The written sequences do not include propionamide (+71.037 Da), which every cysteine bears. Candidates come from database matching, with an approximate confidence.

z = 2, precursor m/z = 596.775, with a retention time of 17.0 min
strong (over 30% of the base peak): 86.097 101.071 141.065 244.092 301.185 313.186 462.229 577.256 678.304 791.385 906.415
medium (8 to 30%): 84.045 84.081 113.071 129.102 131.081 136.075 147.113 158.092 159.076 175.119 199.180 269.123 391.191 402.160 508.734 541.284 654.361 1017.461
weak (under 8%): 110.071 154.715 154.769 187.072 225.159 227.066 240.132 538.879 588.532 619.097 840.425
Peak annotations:
y1 +R: 175.12
y3 +SE: 391.19
y4 +A: 462.23
y5 +D: 577.26
y6 +T: 678.30
y7 +I: 791.39
y8 +D: 906.42
b2 +GT: 159.08
b4 +QD: 402.16
y1-NH3: 158.09
y9-H2O²⁺: 508.73
b2-H2O: 141.07
b3-H2O: 269.12
a2: 131.08
int(DA): 187.07
int(QD): 244.09
Imm-E-H2O: 84.05
Imm-L/I: 86.10
Imm-Q: 101.07
Likeliest peptide: GTQDITDASER
Match confidence: 0.99
Cleavages seen: 8 of 10; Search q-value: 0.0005; Protein match: Neurocan core protein (NCAN, O14594); Residues: 25-35; Cleavage: one end was not made by the enzyme; Order taken from the database: G1-T2, S9-E10

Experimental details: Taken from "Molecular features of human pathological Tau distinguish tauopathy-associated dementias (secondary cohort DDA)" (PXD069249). Species sampled: Homo sapiens. Experimental condition: material: brain tissue, Brodmann area 39; extract: sarkosyl-insoluble fraction; clinical group: progressive supranuclear palsy. enzyme=trypsin. Instrument used: Q Exactive HF. Fragmentation used: HCD.